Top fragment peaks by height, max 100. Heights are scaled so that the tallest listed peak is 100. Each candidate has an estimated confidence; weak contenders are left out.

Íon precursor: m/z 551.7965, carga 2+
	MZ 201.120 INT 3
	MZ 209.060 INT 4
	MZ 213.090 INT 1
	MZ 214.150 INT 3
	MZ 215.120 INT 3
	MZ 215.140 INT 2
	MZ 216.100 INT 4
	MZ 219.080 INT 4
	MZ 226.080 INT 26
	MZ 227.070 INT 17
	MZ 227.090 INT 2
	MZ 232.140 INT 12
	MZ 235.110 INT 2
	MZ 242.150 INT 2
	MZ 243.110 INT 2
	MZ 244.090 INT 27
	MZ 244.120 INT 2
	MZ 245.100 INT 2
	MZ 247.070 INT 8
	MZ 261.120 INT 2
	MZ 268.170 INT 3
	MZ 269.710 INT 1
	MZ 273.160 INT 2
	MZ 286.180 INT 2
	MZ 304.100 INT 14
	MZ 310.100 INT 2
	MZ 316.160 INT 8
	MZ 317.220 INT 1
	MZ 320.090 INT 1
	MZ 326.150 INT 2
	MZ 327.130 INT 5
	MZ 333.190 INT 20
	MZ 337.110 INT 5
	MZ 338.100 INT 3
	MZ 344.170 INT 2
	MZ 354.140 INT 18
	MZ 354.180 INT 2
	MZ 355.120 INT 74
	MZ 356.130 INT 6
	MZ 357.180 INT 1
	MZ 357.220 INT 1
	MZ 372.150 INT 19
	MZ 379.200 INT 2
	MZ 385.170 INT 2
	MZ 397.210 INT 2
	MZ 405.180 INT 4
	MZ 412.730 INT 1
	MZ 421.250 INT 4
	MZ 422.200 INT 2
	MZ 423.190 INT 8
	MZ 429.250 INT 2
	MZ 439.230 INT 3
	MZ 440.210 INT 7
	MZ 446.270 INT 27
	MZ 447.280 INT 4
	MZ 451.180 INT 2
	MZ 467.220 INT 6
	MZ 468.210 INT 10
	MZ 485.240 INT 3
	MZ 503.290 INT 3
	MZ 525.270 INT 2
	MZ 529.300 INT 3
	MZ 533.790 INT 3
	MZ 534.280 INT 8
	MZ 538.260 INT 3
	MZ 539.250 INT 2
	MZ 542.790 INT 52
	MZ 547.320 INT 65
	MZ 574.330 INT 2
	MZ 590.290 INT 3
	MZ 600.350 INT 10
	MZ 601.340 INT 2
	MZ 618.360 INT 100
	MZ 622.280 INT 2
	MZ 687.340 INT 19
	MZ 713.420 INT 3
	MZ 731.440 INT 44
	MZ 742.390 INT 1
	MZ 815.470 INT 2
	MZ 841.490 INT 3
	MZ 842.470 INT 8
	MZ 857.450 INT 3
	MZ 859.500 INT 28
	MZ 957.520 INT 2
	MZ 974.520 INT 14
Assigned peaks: {"y2": 232.140, "y3": 333.190, "y4": 446.270, "y5": 547.320, "y6": 618.360, "y7": 731.440, "y8": 859.500, "y9": 974.520, "b2": 244.090, "b3": 372.150, "b4": 485.240, "y3-NH3": 316.160, "y4-NH3": 429.250, "y5-H2O": 529.300, "y6-H2O": 600.350, "y6-NH3": 601.340, "y7-H2O": 713.420, "y7-H2O²⁺": 357.220, "y8-H2O": 841.490, "y8-NH3": 842.470, "y8-H2O²⁺": 421.250, "b2-H2O": 226.080, "b2-NH3": 227.070, "b3-H2O": 354.140, "b3-NH3": 355.120, "b4-H2O": 467.220, "b4-NH3": 468.210, "b5-H2O": 538.260, "b5-NH3": 539.250, "a2": 216.100, "precursor-H2O²⁺": 542.790, "TL internal": 215.140, "QL internal": 242.150}
Best hit: QDQLATLTGR (99%)
Mods: none
Chemical formula: C45H79N15O17
Monoisotopic mass: 1101.5778 Da
Precursor error: +0.6 ppm
Intensity explained: 78%
Cleavages seen: 8 of 9
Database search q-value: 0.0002
Specificity: one end was not made by the enzyme

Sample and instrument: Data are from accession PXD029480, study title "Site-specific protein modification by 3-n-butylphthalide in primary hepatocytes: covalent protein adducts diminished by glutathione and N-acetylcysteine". Biological source: Rattus norvegicus. Digestion: trypsin. Mass spectrometer used: Q Exactive HF-X.